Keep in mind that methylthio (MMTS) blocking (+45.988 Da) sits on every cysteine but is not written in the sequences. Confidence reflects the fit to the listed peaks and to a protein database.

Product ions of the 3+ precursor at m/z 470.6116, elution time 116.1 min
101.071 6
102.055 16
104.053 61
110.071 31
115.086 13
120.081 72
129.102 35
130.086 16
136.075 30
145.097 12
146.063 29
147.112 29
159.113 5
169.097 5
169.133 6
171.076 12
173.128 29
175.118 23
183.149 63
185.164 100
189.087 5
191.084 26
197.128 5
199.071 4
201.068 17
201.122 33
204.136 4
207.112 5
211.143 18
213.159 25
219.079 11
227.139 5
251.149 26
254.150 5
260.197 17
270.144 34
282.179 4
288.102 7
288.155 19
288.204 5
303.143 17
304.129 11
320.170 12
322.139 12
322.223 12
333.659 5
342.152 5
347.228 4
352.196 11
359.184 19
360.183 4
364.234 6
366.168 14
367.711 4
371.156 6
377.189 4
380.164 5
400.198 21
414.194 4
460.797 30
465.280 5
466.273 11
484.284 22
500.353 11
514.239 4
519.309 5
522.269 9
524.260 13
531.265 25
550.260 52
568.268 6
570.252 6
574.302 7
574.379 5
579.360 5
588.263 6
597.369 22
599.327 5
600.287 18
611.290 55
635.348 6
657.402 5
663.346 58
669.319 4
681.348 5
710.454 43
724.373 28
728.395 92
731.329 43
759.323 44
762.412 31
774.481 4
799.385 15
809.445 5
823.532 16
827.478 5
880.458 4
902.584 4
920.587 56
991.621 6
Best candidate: MSSLAPIILHTVK 99%
Molecular formula: C64H112N16O17S
Precursor mass error: +1.2 ppm
Intensity explained: 29%
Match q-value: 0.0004
Protein match: AP-3 complex subunit beta (APL6, P46682)
Taxon: Saccharomyces cerevisiae
Stretches of unproven order: M1-S2, S3-L4, T11-V12
Matched peaks:
Imm-M 104.053
y8 920.587
y6 710.454
y1-H2O 129.102
internal SSL-H2O 270.144
Imm-H 110.071
y8++ 460.797
y1 147.112
a2 191.084
y4 484.284
y5 597.369
internal SSL 288.155
b2-H2O 201.068
y7 823.532
y1-NH3 130.086
b2 219.079
y4-H2O 466.273
internal LHT 352.196
b3-H2O 288.102
y9 991.621
internal ILH 364.234
y5-H2O 579.360
internal ILHT 465.280
y3 347.228
y8-H2O 902.584
internal LAP 282.179

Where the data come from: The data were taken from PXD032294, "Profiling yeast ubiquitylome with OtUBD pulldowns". The sample was obtained from Saccharomyces cerevisiae. Sample conditions: material: whole cell lysate, affinity pulldown eluate; medium: YPD; time: mid-exponential phase. The peptides come from proteins digested with trypsin. Instrument = Q Exactive.